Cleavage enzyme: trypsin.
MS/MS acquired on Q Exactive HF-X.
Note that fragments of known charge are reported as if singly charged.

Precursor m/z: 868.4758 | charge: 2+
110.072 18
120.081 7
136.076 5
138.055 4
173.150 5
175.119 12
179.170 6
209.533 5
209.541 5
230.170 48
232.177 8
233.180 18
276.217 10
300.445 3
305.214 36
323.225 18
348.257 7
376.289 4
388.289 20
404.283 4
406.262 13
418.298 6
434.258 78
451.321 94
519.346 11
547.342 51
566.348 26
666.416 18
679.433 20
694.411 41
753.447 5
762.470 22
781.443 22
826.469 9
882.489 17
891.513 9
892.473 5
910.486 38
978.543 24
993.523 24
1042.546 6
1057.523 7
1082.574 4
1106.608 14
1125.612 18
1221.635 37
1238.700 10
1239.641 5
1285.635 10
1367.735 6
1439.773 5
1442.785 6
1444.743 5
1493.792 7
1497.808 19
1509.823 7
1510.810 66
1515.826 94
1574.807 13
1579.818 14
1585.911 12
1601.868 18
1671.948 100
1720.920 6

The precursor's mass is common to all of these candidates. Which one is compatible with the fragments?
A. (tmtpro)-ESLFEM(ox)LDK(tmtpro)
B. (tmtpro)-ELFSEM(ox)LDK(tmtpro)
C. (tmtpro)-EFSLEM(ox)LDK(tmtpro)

B, (tmtpro)-ELFSEM(ox)LDK(tmtpro). Match counts for b and y ions: 9 for A, 12 for B and 9 for C.

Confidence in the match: very strong, 99%
What each peak is:
| m/z | ion |
|---|---|
| 451.32 | y(1) +K(tmtpro) |
| 566.35 | y(2) +D |
| 679.43 | y(3) +L |
| 826.47 | y(4) +M(ox) |
| 1042.55 | y(6) +SE |
| 434.26 | b(1) +(tmtpro)-E |
| 547.34 | b(2) +L |
| 694.41 | b(3) +F |
| 781.44 | b(4) +S |
| 910.49 | b(5) +E |
| 1057.52 | b(6) +M(ox) |
| 1285.64 | b(8) +LD |
| 762.47 | y(4)-CH4SO |
| 891.51 | y(5)-CH4SO |
| 978.54 | y(6)-CH4SO |
| 1125.61 | y(7)-CH4SO |
| 1238.70 | y(8)-CH4SO |
| 892.47 | b(5)-H2O |
| 993.52 | b(6)-CH4SO |
| 1106.61 | b(7)-CH4SO |
| 1221.64 | b(8)-CH4SO |
| 406.26 | a(1) |
| 519.35 | a(2) |
| 666.42 | a(3) |
| 753.45 | a(4) |
| 882.49 | a(5) |
| 120.08 | imm(F) |
| 305.21 | cleaved tag |